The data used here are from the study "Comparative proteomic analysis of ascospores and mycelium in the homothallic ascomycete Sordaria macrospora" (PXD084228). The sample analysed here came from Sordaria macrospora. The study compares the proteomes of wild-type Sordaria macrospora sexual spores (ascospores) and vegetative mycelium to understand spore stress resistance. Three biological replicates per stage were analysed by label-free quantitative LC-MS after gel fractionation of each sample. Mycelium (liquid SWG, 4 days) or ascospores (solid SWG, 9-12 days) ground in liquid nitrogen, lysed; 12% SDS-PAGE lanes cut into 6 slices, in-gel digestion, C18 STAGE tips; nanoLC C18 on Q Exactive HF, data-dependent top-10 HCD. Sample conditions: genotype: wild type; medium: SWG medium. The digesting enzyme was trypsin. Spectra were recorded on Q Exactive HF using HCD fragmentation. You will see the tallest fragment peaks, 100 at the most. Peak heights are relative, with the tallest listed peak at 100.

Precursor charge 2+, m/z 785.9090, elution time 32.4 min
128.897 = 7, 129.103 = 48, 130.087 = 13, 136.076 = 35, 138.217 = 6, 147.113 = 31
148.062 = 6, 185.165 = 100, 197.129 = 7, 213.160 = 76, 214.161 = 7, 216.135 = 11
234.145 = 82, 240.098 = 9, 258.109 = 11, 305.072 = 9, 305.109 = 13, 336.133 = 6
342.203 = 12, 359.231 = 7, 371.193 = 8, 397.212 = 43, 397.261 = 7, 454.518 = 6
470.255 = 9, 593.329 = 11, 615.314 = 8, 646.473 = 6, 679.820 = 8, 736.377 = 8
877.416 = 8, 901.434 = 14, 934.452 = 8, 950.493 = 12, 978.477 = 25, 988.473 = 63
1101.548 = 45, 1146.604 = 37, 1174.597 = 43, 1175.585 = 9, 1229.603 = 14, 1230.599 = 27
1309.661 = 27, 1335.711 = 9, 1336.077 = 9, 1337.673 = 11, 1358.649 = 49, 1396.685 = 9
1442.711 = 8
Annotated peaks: no assignments
Call: unknown